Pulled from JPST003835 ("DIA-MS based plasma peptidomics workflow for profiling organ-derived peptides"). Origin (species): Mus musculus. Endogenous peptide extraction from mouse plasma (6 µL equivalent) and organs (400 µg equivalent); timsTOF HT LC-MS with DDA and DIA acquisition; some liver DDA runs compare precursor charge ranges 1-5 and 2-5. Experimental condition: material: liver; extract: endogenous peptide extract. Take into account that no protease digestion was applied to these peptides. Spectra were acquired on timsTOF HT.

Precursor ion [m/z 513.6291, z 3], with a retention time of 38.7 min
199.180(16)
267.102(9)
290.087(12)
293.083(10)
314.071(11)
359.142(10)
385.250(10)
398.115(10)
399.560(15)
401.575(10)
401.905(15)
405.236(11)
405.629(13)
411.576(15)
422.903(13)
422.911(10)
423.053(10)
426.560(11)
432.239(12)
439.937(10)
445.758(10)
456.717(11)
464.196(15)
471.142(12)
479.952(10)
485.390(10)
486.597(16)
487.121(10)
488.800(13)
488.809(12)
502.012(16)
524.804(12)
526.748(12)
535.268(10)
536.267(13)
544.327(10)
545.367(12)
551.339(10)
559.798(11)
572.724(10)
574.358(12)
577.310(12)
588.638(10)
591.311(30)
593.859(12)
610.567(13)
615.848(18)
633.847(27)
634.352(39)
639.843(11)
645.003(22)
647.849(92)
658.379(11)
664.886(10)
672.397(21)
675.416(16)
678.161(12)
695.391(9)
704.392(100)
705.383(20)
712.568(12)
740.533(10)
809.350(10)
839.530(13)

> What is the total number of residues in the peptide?
Peptide length = 12 residues.

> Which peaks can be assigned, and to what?
740.533  y_6
675.416  y_11++
456.717  b_7++
591.311  b_9++ +RI
647.849  b_10++ +L
704.392  b_11++ +L
695.391  b_11-H2O++

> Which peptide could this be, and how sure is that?
[Acetyl]-M[Oxidation]EHSKQIRILLL
Estimated confidence: secure